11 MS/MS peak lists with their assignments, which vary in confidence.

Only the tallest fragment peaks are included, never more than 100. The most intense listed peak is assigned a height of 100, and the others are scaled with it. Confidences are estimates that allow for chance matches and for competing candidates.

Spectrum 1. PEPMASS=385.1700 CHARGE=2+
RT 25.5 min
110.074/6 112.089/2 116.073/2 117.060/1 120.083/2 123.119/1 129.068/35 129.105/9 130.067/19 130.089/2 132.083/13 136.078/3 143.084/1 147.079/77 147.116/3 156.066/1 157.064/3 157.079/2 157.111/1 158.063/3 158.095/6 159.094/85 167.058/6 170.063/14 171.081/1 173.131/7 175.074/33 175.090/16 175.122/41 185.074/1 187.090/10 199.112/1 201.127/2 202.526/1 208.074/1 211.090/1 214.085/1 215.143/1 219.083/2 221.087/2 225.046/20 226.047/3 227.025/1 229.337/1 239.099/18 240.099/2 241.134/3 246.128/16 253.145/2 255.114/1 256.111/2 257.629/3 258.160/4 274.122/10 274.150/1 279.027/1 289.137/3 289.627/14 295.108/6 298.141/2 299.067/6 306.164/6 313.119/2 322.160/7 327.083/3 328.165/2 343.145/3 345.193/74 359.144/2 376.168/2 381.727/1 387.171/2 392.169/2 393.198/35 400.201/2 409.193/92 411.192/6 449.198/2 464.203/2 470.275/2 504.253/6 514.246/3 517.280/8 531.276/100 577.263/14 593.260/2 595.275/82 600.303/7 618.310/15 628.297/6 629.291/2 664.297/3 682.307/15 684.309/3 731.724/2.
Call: SSWSM[Oxidation]R
How sure: good, 90%
Calculated mass: 768.3225 Da
Error: +3.9 ppm
Bond coverage: 5 of 5
Source protein: Complement factor I (CFI, P05156)
Residues: 143-148
Measured neutral mass: 768.325 Da
Matched peaks:
Imm-R-NH3: 112.089
a2: 147.079
b2-H2O: 157.064
y1-H2O: 157.111
y1-NH3: 158.095
Imm-W: 159.094
b2: 175.074
y1: 175.122
int. SW-CO: 246.128
int. SW-H2O: 256.111
y2-CH4SO: 258.160
int. SW: 274.122
y4-H2O^2: 289.137
y4-NH3^2: 289.627
y4^2: 298.141
y2: 322.160
b3-H2O: 343.145
y3-CH4SO: 345.193
parent-H2O^2: 376.168
y3-NH3: 392.169
y3: 409.193
y4-CH4SO: 531.276
y4-H2O: 577.263
y4: 595.275
y5-CH4SO: 618.310
y5-H2O: 664.297
y5: 682.307

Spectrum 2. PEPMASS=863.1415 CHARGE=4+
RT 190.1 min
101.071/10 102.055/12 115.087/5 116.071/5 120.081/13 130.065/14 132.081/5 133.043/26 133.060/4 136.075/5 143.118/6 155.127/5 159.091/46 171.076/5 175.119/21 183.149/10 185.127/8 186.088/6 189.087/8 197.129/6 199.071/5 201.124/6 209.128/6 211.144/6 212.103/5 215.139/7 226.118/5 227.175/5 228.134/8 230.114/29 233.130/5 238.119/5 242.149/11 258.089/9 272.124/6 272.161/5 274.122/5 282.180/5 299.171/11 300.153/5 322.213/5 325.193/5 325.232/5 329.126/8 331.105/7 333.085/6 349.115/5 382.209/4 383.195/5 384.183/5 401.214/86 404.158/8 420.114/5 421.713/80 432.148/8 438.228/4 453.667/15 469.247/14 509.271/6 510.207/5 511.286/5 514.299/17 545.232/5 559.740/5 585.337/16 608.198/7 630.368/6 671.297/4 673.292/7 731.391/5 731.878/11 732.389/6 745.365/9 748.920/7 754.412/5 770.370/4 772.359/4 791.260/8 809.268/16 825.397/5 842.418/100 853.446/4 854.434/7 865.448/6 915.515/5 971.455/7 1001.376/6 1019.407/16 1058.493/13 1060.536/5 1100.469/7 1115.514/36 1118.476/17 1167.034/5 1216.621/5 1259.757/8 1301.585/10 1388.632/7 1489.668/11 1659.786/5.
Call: STC[Carbamidomethyl]SGDSGGPLVC[Carbamidomethyl]N[Deamidated]GVLQGITSWGSEPC[Carbamidomethyl]ALPER
How sure: good, 85%
Lower-ranked matches: STC[Carbamidomethyl]SGDSGGPLVC[Carbamidomethyl]NGVLQ[Deamidated]GITSWGSEPC[Carbamidomethyl]ALPER [speculative, 10%]
Same sequence; the site is what is uncertain.
Calculated mass: 3448.5334 Da
Error: +1.0 ppm
Bond coverage: 19 of 32
Source protein: Prostate-specific antigen (KLK3, P07288)
Residues: 207-239
Measured neutral mass: 3448.537 Da
Matched peaks (first sequence):
Imm-Q: 101.071
Imm-E: 102.055
Imm-C(cam): 133.043
Imm-W: 159.091
b2-H2O: 171.076
y1: 175.119
int. PL-CO: 183.149
int. AL: 185.127
int. QG: 186.088
b2: 189.087
int. IT-H2O: 197.129
int. PL: 211.144
int. GGP: 212.103
int. IT: 215.139
int. LQ: 242.149
int. PC[Carbamidomethyl]: 258.089
int. N[Deamidated]GV: 272.124
int. GIT: 272.161
int. ALP: 282.180
int. LQG: 299.171
int. PC[Carbamidomethyl]A: 329.126
b3-H2O: 331.105
int. C[Carbamidomethyl]N[Deamidated]G: 333.085
b3: 349.115
y3-NH3: 384.183
y3: 401.214
int. C[Carbamidomethyl]SGD: 420.114
y7^2: 421.713
y4: 514.299
y5: 585.337
b6: 608.198
y6: 745.365
b9-H2O: 791.260
b9: 809.268
y7-NH3: 825.397
y7: 842.418
y8: 971.455
b11: 1019.407
y9: 1058.493
b12-H2O: 1100.469
y10: 1115.514
b12: 1118.476
y11: 1301.585
y12: 1388.632
y13: 1489.668
y15: 1659.786

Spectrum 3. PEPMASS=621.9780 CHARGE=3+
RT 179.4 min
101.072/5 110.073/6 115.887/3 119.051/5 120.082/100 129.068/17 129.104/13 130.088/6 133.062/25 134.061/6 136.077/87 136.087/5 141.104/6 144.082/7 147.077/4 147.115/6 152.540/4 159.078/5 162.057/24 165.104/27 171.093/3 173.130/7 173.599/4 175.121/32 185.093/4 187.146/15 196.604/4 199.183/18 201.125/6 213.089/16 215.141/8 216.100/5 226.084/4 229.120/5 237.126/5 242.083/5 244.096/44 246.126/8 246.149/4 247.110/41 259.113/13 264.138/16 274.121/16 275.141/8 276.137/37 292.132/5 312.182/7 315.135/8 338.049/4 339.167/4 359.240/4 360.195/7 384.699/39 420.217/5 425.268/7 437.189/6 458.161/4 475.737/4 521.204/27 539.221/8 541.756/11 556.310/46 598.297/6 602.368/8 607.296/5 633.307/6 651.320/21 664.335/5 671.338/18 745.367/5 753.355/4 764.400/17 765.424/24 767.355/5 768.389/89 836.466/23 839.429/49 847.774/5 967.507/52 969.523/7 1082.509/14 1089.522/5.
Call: QYYTLLN[Deamidated]QAPDMLHR
How sure: fair, 65%
Lower-ranked matches: QYYTLLNQ[Deamidated]APDMLHR [speculative, 30%]
Same sequence; the site is what is uncertain.
Source protein: Ras GTPase-activating protein-binding protein 1 (G3BP1, Q13283)
Residues: 18-32
Measured neutral mass: 1862.912 Da
Matched peaks (first sequence):
a1: 101.072
Imm-H: 110.073
Imm-Y: 136.077
y1: 175.121
int. PD-CO: 185.093
int. TL-CO: 187.146
int. LN[Deamidated]-CO: 201.125
int. PD: 213.089
int. TL: 215.141
int. N[Deamidated]Q-CO: 216.100
int. LN[Deamidated]: 229.120
int. N[Deamidated]Q: 244.096
a2: 264.138
b2-H2O: 274.121
b2: 292.132
y2: 312.182
int. N[Deamidated]QA: 315.135
y6^2: 384.699
y7^2: 420.217
y3: 425.268
b3-H2O: 437.189
y8-NH3^2: 475.737
b4-NH3: 539.221
y9^2: 541.756
y4: 556.310
y10^2: 598.297
b5-H2O: 651.320
y5: 671.338
b6-H2O: 764.400
y6: 768.389
y7: 839.429
y9: 1082.509

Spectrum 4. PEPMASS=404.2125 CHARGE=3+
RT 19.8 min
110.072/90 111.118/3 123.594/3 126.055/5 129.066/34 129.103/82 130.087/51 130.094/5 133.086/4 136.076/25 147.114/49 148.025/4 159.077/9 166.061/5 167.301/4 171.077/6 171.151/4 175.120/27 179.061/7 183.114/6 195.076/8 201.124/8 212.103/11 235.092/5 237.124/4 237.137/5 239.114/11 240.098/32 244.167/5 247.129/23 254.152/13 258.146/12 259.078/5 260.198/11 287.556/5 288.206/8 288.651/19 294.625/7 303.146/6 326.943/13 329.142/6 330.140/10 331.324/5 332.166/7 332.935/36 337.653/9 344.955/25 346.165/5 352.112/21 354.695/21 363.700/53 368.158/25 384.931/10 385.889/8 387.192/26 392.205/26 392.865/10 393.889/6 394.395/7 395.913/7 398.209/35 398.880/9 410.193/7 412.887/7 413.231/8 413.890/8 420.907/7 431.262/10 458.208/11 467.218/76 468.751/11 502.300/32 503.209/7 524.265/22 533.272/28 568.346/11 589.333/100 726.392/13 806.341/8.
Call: QQEVHSAGNIK
How sure: firm, 99%
Calculated mass: 1209.6102 Da
Error: +4.5 ppm
Bond coverage: 7 of 10
Source protein: Zinc finger protein 23 (ZNF23, P17027)
Residues: 89-99
Measured neutral mass: 1209.616 Da
Matched peaks:
Imm-H: 110.072
int. AG: 129.066
y1-H2O: 129.103
y1-NH3: 130.087
y1: 147.114
int. SA: 159.077
int. VH: 237.137
b2-H2O: 239.114
b2-NH3: 240.098
y2: 260.198
int. SAGN: 330.140
b6-H2O^2: 346.165
y7-H2O^2: 354.695
y7^2: 363.700
b3-H2O: 368.158
parent-H2O^3: 398.209
b8-H2O^2: 410.193
y8^2: 413.231
y4: 431.262
y9-H2O^2: 468.751
y5: 502.300
y10-NH3^2: 533.272
y6: 589.333
y7: 726.392

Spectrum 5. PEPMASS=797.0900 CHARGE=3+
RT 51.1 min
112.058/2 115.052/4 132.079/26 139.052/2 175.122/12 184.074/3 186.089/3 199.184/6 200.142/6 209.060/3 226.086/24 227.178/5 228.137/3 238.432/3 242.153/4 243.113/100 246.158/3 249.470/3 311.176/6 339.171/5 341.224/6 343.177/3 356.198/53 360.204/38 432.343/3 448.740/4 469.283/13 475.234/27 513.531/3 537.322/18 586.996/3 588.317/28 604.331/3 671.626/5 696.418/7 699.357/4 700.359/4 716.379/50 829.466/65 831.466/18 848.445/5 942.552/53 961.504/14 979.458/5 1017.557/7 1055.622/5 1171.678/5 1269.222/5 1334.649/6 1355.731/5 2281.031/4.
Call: DKIMATTIDN[Deamidated]SRVILEIDNAR
How sure: good, 85%
Calculated mass: 2388.2319 Da
Error: +6.8 ppm
Bond coverage: 5 of 20
Source protein: Keratin, type I cytoskeletal 15 (KRT15, P19012)
Residues: 165-185
Measured neutral mass: 2388.248 Da
Matched peaks:
y1: 175.122
y2: 246.158
y3-NH3: 343.177
y3: 360.204
y4: 475.234
y5: 588.317
y6-H2O: 699.357

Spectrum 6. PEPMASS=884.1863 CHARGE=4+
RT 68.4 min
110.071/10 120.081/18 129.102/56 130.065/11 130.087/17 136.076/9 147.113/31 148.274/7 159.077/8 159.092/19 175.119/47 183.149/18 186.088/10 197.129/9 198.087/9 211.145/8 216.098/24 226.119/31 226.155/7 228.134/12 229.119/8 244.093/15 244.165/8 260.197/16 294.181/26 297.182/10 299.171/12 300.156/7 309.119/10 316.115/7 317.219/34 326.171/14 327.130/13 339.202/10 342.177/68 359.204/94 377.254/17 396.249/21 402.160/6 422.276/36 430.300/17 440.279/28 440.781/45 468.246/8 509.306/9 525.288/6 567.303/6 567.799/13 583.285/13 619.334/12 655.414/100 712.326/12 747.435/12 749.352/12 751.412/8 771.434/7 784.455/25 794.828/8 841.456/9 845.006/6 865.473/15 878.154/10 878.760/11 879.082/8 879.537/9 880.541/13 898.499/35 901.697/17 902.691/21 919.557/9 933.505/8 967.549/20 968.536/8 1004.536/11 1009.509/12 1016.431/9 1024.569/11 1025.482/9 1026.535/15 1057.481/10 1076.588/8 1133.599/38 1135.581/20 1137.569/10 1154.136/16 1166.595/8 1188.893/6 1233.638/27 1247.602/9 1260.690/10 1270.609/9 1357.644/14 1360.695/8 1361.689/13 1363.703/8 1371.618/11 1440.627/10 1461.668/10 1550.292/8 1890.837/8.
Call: KPPVPLDWAEVQSQGEETNASDQQNEPQLGLK with an M+1 precursor
How sure: good, 85%
Calculated mass: 3531.7118 Da
Bond coverage: 11 of 31
Source protein: SUMO-activating enzyme subunit 2 (UBA2, Q9UBT2)
Residues: 277-308
Measured neutral mass: 3532.716 Da (M+1 peak)
Matched peaks:
y1-H2O: 129.102
y1-NH3: 130.087
y1: 147.113
Imm-W: 159.092
b2: 226.155
y2: 260.197
int. PPV: 294.181
int. QLG: 299.171
int. AEV: 300.156
int. GEE: 316.115
y3: 317.219
int. PLD: 326.171
int. PQL: 339.202
int. SQGE: 402.160
b4: 422.276
y4: 430.300
int. EPQL: 468.246
int. PQLGL: 509.306
b10^2: 567.303
b10^2 iso1: 567.799
int. PLDWA: 583.285
y6: 655.414
int. PLDWAE: 712.326
b7: 747.435
y7: 784.455
y8: 898.499
b10: 1133.599

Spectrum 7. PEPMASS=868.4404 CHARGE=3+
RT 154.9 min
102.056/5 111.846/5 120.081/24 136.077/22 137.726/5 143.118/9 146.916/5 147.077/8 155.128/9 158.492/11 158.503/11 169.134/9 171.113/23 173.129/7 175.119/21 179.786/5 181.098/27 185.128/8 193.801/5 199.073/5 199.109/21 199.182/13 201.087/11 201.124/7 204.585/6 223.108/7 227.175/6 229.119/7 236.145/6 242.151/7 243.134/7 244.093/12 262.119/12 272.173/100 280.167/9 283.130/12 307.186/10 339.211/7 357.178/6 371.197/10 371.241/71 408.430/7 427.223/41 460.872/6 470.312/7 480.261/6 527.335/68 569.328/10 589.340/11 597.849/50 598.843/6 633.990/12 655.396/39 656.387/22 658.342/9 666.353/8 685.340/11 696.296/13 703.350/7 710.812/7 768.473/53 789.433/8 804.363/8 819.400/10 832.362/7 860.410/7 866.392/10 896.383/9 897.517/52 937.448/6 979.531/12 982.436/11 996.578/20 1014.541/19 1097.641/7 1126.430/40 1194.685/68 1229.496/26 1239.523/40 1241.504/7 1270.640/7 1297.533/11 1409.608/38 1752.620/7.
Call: AVPPNN[Deamidated]SNAAEDDLPTVELQGVVPR
How sure: speculative, 35%
Lower-ranked matches: AVPPNNSN[Deamidated]AAEDDLPTVELQGVVPR [speculative, 35%]; AVPPN[Deamidated]NSNAAEDDLPTVELQGVVPR [speculative, 30%]
Same sequence; the site is what is uncertain.
Source protein: Coagulation factor XIII A chain (F13A1, P00488)
Residues: 14-38
Measured neutral mass: 2602.299 Da
Matched peaks (first sequence):
Imm-E: 102.056
a2: 143.118
b2: 171.113
int. TV-CO: 173.129
y1: 175.119
int. PT-H2O: 181.098
int. PT: 199.109
int. AE: 201.087
int. TV: 201.124
int. DL: 229.119
int. LQ: 242.151
int. EL: 243.134
y2: 272.173
y3: 371.241
int. DLPT: 427.223
y4: 470.312
y5: 527.335
y11-NH3^2: 589.340
y11^2: 597.849
y6: 655.396
y7: 768.473
b9: 866.392
y8: 897.517
b10: 937.448
y9: 996.578
y10: 1097.641
y11: 1194.685
b14: 1409.608

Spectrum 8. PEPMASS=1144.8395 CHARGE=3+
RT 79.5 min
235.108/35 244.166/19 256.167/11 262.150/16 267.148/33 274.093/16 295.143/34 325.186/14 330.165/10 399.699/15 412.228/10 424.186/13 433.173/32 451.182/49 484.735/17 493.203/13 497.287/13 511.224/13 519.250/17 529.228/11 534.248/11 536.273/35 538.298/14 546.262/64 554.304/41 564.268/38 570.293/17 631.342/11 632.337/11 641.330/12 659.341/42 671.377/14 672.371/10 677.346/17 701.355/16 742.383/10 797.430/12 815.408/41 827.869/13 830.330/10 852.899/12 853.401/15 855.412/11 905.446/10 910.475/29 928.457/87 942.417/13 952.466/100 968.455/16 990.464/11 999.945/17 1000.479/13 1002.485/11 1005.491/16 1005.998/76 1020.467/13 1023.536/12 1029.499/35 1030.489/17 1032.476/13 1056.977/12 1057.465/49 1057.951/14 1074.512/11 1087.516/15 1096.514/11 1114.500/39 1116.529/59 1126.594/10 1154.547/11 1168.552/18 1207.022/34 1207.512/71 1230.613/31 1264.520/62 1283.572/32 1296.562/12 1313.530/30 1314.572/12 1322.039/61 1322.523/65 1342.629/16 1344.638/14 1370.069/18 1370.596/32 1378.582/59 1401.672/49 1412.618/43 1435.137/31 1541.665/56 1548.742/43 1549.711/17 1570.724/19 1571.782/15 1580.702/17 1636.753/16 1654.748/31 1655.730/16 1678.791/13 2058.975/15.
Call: SFTDLLLDDGQDNN[Deamidated]TQIEEDTDHNYYISR
How sure: fair, 80%
Lower-ranked matches: SFTDLLLDDGQDN[Deamidated]NTQIEEDTDHNYYISR [speculative, 10%]; SFTDLLLDDGQDNNTQ[Deamidated]IEEDTDHNYYISR [speculative, 5%]
Same sequence; the site is what is uncertain.
Source protein: Plexin domain-containing protein 2 (PLXDC2, Q6UX71)
Residues: 91-119
Measured neutral mass: 3431.497 Da
Matched peaks (first sequence):
b2: 235.108
y2: 262.150
int. TDL: 330.165
y6-NH3^2: 399.699
b4-H2O: 433.173
b4: 451.182
y8^2: 534.248
a5: 536.273
y4: 538.298
b5-H2O: 546.262
b5: 564.268
b6-H2O: 659.341
b6: 677.346
y5: 701.355
y6: 815.408
y13^2: 827.869
b8: 905.446
y15^2: 942.417
y7: 952.466
y16^2: 999.945
b9-H2O: 1002.485
y17^2: 1056.977
y9: 1168.552
y20^2: 1207.022
y21^2: 1264.520
y10: 1283.572
y22-NH3^2: 1313.530
y22^2: 1322.039
y23-NH3^2: 1370.069
y23^2: 1378.582
y11: 1412.618
y24^2: 1435.137
y12: 1541.665
y13-H2O: 1636.753
y13: 1654.748

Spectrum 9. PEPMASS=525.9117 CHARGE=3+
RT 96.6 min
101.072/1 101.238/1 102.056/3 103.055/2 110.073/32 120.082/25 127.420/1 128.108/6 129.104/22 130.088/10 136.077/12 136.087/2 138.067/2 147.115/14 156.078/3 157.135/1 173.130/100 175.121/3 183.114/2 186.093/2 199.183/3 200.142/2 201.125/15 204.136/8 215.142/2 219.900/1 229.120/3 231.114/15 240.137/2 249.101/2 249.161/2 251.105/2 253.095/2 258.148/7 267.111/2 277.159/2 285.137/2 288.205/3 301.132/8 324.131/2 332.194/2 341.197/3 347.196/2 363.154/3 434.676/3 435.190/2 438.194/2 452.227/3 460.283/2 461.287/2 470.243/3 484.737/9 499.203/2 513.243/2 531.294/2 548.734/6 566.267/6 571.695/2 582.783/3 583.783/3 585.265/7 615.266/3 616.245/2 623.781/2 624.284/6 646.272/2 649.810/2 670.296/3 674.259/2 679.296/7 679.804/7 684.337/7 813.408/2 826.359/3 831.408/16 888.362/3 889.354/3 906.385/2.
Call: SLEN[Deamidated]YHFVDEHGK
How sure: firm, 99%
Calculated mass: 1574.7001 Da
Error: +8.3 ppm
Bond coverage: 11 of 12
Source protein: Clathrin interactor 1 (CLINT1, Q14677)
Residues: 110-122
Measured neutral mass: 1574.713 Da
Matched peaks:
Imm-E: 102.056
Imm-H: 110.073
Imm-F: 120.082
y1-H2O: 129.104
y1-NH3: 130.088
Imm-Y: 136.077
y1: 147.115
a2: 173.130
b2-H2O: 183.114
b2: 201.125
y2: 204.136
int. EH-H2O: 249.101
int. EH: 267.111
int. HF: 285.137
int. YH: 301.132
int. EHG: 324.131
y3: 341.197
y4-H2O: 452.227
y4: 470.243
y8^2: 484.737
y9^2: 566.267
y5: 585.265
y10-NH3^2: 615.266
y10^2: 623.781
y11-H2O^2: 679.296
y6: 684.337
y7: 831.408

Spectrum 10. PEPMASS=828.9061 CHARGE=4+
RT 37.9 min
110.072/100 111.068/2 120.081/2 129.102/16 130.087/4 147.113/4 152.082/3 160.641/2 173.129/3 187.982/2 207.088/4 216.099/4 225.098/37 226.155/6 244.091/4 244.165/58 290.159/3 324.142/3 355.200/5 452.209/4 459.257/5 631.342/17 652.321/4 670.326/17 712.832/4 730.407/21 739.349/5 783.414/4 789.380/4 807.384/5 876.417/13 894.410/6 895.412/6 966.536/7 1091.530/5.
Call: HSLQGFHSPN[Deamidated]GGTVQGLQDQQEHVVATSQPK
How sure: tentative, 60%
Lower-ranked matches: HSLQGFHSPNGGTVQGLQ[Deamidated]DQQEHVVATSQPK [speculative, 5%]; HSLQGFHSPNGGTVQ[Deamidated]GLQDQQEHVVATSQPK [speculative, 5%]; HSLQGFHSPNGGTVQGLQDQ[Deamidated]QEHVVATSQPK [speculative, 5%]
Same sequence; the site is what is uncertain.
Measured neutral mass: 3311.595 Da
Matched peaks (first sequence):
Imm-H: 110.072
Imm-F: 120.081
y1-H2O: 129.102
y1-NH3: 130.087
y1: 147.113
b2-H2O: 207.088
int. SQ: 216.099
b2: 225.098
y2-H2O: 226.155
int. QD: 244.091
y2: 244.165
y3-NH3: 355.200
y4: 459.257
y6: 631.342
b6-H2O: 652.321
b6: 670.326
y7: 730.407
b7-H2O: 789.380
b7: 807.384
b8-H2O: 876.417
b8: 894.410
b8 iso1: 895.412
y9: 966.536

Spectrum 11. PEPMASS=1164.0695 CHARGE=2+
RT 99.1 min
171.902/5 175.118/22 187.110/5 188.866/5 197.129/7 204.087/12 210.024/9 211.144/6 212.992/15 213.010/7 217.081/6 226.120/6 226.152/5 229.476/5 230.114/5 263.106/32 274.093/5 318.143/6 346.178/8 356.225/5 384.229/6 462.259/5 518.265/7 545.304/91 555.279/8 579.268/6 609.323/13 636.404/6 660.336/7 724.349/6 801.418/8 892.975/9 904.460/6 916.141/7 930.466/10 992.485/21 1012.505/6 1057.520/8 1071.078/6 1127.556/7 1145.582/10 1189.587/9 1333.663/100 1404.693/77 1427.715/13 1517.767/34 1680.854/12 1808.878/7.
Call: MLTATQYIAPLMANFDPSVSR with an M+1 precursor
How sure: tentative, 55%
Lower-ranked matches: MLTATQ[Deamidated]YIAPLMANFDPSVSR [speculative, 30%]
Either deamidation, or the instrument picked a heavier isotope.
Source protein: Plexin domain-containing protein 2 (PLXDC2, Q6UX71)
Residues: 192-212
Measured neutral mass: 2326.124 Da (M+1 peak)
Matched peaks (first sequence):
y1: 175.118
int. SV: 187.110
int. PL: 211.144
int. TQ: 230.114
b3: 346.178
b5: 518.265
y5: 545.304
y6: 660.336
b8-H2O: 904.460
y9: 992.485
y12: 1333.663
y13: 1404.693
y14: 1517.767
y15: 1680.854
y16: 1808.878

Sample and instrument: The sample comes from Homo sapiens. Digest: trypsin. Ion dissociation was performed by HCD.